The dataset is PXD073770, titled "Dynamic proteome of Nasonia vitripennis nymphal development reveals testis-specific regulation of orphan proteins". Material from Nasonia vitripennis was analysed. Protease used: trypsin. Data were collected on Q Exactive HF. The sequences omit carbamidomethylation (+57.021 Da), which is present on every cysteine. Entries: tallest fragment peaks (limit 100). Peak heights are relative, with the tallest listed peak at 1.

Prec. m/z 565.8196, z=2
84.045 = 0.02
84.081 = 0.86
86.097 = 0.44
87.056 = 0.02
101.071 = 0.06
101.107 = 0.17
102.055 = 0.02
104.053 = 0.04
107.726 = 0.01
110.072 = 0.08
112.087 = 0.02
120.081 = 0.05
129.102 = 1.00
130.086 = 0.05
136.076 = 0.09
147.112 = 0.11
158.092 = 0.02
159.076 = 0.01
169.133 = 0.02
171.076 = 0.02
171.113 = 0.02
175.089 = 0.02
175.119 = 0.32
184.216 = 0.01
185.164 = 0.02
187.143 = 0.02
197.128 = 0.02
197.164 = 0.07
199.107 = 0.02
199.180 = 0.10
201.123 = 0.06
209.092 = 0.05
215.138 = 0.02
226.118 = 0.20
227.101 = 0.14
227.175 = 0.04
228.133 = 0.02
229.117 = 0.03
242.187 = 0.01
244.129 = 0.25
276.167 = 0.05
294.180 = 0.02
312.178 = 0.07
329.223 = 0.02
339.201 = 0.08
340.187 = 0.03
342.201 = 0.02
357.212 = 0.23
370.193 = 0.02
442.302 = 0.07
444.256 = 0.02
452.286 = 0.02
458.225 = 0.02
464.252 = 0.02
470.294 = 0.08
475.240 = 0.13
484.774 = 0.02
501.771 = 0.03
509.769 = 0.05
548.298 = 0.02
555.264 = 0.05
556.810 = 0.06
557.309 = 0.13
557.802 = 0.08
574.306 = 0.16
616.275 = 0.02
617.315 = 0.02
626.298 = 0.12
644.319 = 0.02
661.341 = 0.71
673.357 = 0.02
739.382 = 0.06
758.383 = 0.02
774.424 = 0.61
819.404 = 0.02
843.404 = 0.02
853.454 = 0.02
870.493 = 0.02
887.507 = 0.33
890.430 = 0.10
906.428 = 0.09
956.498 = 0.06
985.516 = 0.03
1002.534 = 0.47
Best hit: KDILSVYHR
P(correct): 99%
Elemental formula: C51H83N15O14; Precursor error: +0.2 ppm; Share of listed intensity explained: 69%; Bonds covered: 8 of 8; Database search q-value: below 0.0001; Protein's organism: Nasonia vitripennis
Fragment annotation:
84.081  immonium K-NH3
661.341  y5
774.424  y6
1002.534  y8
86.097  immonium L/I
887.507  y7
175.119  y1
244.129  b2
357.212  b3
226.118  b2-H2O
101.107  a1
574.306  y4
227.101  b2-NH3
475.240  y3
557.309  precursor-NH3++
199.180  internal IL-CO
136.076  immonium Y
470.294  b4
110.072  immonium H
339.201  b3-H2O
442.302  a4
312.178  y2
556.810  precursor-H2O++
201.123  internal LS
227.175  internal IL
340.187  b3-NH3
229.117  internal DI
501.771  y8++
985.516  y8-NH3
158.092  y1-NH3
452.286  b4-H2O
644.319  y5-NH3
112.087  immonium R-NH3
342.201  internal DIL
444.256  y7++